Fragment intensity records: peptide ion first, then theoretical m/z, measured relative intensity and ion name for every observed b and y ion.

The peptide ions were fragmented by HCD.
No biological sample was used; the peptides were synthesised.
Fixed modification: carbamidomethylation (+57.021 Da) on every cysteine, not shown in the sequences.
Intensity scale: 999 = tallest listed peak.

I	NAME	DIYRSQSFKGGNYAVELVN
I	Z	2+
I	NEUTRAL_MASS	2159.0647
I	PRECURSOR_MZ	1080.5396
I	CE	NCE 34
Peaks
m/z=133.061, i=349, label=y1
m/z=229.118, i=633, label=b2
m/z=232.129, i=252, label=y2
m/z=345.213, i=26, label=y3
m/z=474.256, i=36, label=y4
m/z=548.283, i=520, label=b4
m/z=563.288, i=89, label=b9 2+
m/z=591.799, i=95, label=b10 2+
m/z=620.309, i=259, label=b11 2+
m/z=635.315, i=208, label=b5
m/z=677.331, i=299, label=b12 2+
m/z=758.863, i=196, label=b13 2+
m/z=763.373, i=680, label=b6
m/z=763.386, i=680, label=y14 2+
m/z=794.381, i=218, label=b14 2+
m/z=807.425, i=35, label=y7
m/z=843.915, i=78, label=b15 2+
m/z=850.405, i=559, label=b7
m/z=908.437, i=129, label=b16 2+
m/z=997.474, i=999, label=b8
m/z=1014.513, i=772, label=b18 2+
$$$$

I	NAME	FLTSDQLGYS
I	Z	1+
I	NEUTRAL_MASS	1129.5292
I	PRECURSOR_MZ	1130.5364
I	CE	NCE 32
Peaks
m/z=261.160, i=999, label=b2
m/z=269.113, i=121, label=y2
m/z=326.135, i=54, label=y3
m/z=362.207, i=658, label=b3
m/z=439.219, i=139, label=y4
m/z=449.239, i=83, label=b4
m/z=564.266, i=635, label=b5
m/z=682.304, i=124, label=y6
m/z=692.325, i=734, label=b6
m/z=805.409, i=394, label=b7
m/z=862.430, i=224, label=b8
m/z=1025.494, i=66, label=b9
$$$$

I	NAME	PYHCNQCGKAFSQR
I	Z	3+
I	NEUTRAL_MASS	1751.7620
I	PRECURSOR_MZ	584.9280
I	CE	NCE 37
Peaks
m/z=175.119, i=225, label=y1
m/z=261.123, i=257, label=b2
m/z=390.210, i=219, label=y3
m/z=398.182, i=133, label=b3
m/z=537.278, i=439, label=y4
m/z=608.315, i=999, label=y5
m/z=678.301, i=422, label=y11 2+
m/z=736.410, i=174, label=y6
m/z=746.830, i=376, label=y12 2+
m/z=793.432, i=423, label=y7
m/z=800.314, i=83, label=b6
m/z=828.362, i=113, label=y13 2+
m/z=953.462, i=297, label=y8
m/z=1081.521, i=133, label=y9
m/z=1195.564, i=187, label=y10
$$$$

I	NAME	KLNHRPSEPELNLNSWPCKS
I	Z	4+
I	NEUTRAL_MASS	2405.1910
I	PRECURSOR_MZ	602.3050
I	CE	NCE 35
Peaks
m/z=106.050, i=97, label=y1
m/z=165.101, i=23, label=b4 3+
m/z=234.145, i=211, label=y2
m/z=242.186, i=22, label=b2
m/z=246.118, i=161, label=y4 2+
m/z=394.175, i=180, label=y3
m/z=481.762, i=165, label=b8 2+
m/z=491.228, i=999, label=y4
m/z=530.288, i=73, label=b9 2+
m/z=577.304, i=42, label=b15 3+
m/z=594.810, i=664, label=b10 2+
m/z=649.389, i=49, label=b5
m/z=651.352, i=507, label=b11 2+
m/z=677.308, i=94, label=y5
m/z=708.373, i=876, label=b12 2+
m/z=764.340, i=105, label=y6
m/z=764.915, i=214, label=b13 2+
m/z=821.937, i=103, label=b14 2+
m/z=865.453, i=99, label=b15 2+
m/z=878.383, i=124, label=y7
m/z=962.517, i=103, label=b8
m/z=1188.612, i=37, label=b10
$$$$

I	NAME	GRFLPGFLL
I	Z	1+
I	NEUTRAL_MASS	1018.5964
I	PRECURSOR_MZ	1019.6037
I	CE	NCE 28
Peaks
m/z=214.130, i=132, label=b2
m/z=361.198, i=127, label=b3
m/z=474.282, i=326, label=b4
m/z=546.329, i=999, label=y5
m/z=775.425, i=127, label=b7
m/z=888.509, i=357, label=b8
$$$$

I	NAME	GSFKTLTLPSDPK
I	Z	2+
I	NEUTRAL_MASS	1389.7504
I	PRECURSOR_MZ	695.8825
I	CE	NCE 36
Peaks
m/z=145.061, i=4, label=b2
m/z=147.113, i=117, label=y1
m/z=244.166, i=999, label=y2
m/z=292.129, i=5, label=b3
m/z=359.193, i=27, label=y3
m/z=420.224, i=37, label=b4
m/z=446.225, i=16, label=y4
m/z=521.272, i=88, label=b5
m/z=543.277, i=362, label=y5
m/z=550.322, i=11, label=y10 2+
m/z=634.356, i=49, label=b6
m/z=656.361, i=62, label=y6
m/z=735.404, i=37, label=b7
m/z=757.409, i=89, label=y7
m/z=848.488, i=55, label=b8
m/z=870.493, i=77, label=y8
m/z=971.541, i=171, label=y9
m/z=1099.636, i=21, label=y10
m/z=1147.599, i=25, label=b11
$$$$

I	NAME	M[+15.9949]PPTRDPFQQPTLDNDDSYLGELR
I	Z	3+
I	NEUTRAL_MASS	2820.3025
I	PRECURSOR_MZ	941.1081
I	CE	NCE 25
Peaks
m/z=175.119, i=73, label=y1
m/z=245.095, i=84, label=b2
m/z=288.203, i=180, label=y2
m/z=294.179, i=52, label=y5 2+
m/z=342.148, i=14, label=b3
m/z=406.192, i=19, label=b7 2+
m/z=417.246, i=30, label=y3
m/z=474.267, i=333, label=y4
m/z=479.726, i=62, label=b8 2+
m/z=543.755, i=384, label=b9 2+
m/z=587.351, i=162, label=y5
m/z=607.785, i=794, label=b10 2+
m/z=656.311, i=96, label=b11 2+
m/z=705.331, i=52, label=y12 2+
m/z=706.835, i=125, label=b12 2+
m/z=714.324, i=146, label=b6
m/z=750.414, i=95, label=y6
m/z=755.855, i=25, label=y13 2+
m/z=763.377, i=51, label=b13 2+
m/z=804.381, i=999, label=y14 2+
m/z=811.377, i=25, label=b7
m/z=820.891, i=49, label=b14 2+
m/z=837.446, i=181, label=y7
m/z=868.410, i=85, label=y15 2+
m/z=877.912, i=27, label=b15 2+
m/z=932.440, i=61, label=y16 2+
m/z=935.425, i=290, label=b16 2+
m/z=952.473, i=170, label=y8
m/z=958.445, i=221, label=b8
m/z=1054.500, i=19, label=y18 2+
m/z=1067.500, i=164, label=y9
m/z=1086.504, i=398, label=b9
m/z=1181.543, i=217, label=y10
m/z=1214.562, i=661, label=b10
m/z=1289.114, i=50, label=y22 2+
m/z=1296.570, i=426, label=y11
m/z=1409.654, i=144, label=y12
m/z=1412.663, i=32, label=b12
m/z=1510.702, i=90, label=y13
m/z=1607.755, i=420, label=y14
$$$$

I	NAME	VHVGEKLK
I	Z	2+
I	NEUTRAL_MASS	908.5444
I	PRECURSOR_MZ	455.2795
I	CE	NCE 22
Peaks
m/z=147.113, i=490, label=y1
m/z=237.135, i=816, label=b2
m/z=260.197, i=287, label=y2
m/z=336.203, i=430, label=b3
m/z=405.745, i=876, label=y7 2+
m/z=574.356, i=426, label=y5
m/z=673.424, i=999, label=y6
m/z=763.446, i=223, label=b7
$$$$

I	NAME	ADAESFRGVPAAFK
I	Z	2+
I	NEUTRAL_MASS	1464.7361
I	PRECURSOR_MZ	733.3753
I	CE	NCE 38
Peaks
m/z=147.113, i=999, label=y1
m/z=187.071, i=272, label=b2
m/z=258.108, i=185, label=b3
m/z=294.181, i=882, label=y2
m/z=365.218, i=248, label=y3
m/z=387.151, i=45, label=b4
m/z=389.180, i=9, label=b7 2+
m/z=417.691, i=24, label=b8 2+
m/z=436.255, i=78, label=y4
m/z=467.225, i=59, label=b9 2+
m/z=474.183, i=34, label=b5
m/z=515.751, i=88, label=b10 2+
m/z=533.308, i=374, label=y5
m/z=540.303, i=42, label=y10 2+
m/z=551.270, i=33, label=b11 2+
m/z=586.788, i=19, label=b12 2+
m/z=604.825, i=16, label=y11 2+
m/z=621.251, i=16, label=b6
m/z=640.343, i=148, label=y12 2+
m/z=689.398, i=43, label=y7
m/z=697.857, i=27, label=y13 2+
m/z=777.353, i=146, label=b7
m/z=834.374, i=264, label=b8
m/z=845.499, i=16, label=y8
m/z=933.442, i=560, label=b9
m/z=992.568, i=68, label=y9
m/z=1030.495, i=55, label=b10
m/z=1079.600, i=154, label=y10
m/z=1101.532, i=365, label=b11
m/z=1172.569, i=544, label=b12
m/z=1208.642, i=55, label=y11
m/z=1279.679, i=42, label=y12
m/z=1319.638, i=100, label=b13
$$$$

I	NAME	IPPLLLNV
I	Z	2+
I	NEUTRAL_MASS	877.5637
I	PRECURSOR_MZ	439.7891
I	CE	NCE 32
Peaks
m/z=118.086, i=322, label=y1
m/z=211.144, i=295, label=b2
m/z=232.129, i=259, label=y2
m/z=308.197, i=199, label=b3
m/z=421.281, i=852, label=b4
m/z=534.365, i=999, label=b5
m/z=647.449, i=195, label=b6
$$$$

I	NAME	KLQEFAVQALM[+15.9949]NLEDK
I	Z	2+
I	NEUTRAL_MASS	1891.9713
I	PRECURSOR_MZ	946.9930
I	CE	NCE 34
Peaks
m/z=147.113, i=530, label=y1
m/z=242.186, i=316, label=b2
m/z=262.140, i=999, label=y2
m/z=370.245, i=467, label=b3
m/z=391.182, i=484, label=y3
m/z=472.764, i=193, label=b8 2+
m/z=499.287, i=326, label=b4
m/z=504.266, i=410, label=y4
m/z=508.282, i=245, label=b9 2+
m/z=564.824, i=88, label=b10 2+
m/z=618.309, i=665, label=y5
m/z=638.342, i=61, label=b11 2+
m/z=646.356, i=314, label=b5
m/z=717.393, i=544, label=b6
m/z=765.345, i=415, label=y6
m/z=816.461, i=607, label=b7
m/z=878.429, i=346, label=y7
m/z=944.520, i=352, label=b8
m/z=949.466, i=427, label=y8
m/z=1015.557, i=518, label=b9
m/z=1077.525, i=453, label=y9
m/z=1128.641, i=340, label=b10
m/z=1176.593, i=386, label=y10
m/z=1247.630, i=365, label=y11
m/z=1275.677, i=80, label=b11
m/z=1389.719, i=83, label=b12
m/z=1394.698, i=245, label=y12
m/z=1523.741, i=121, label=y13
$$$$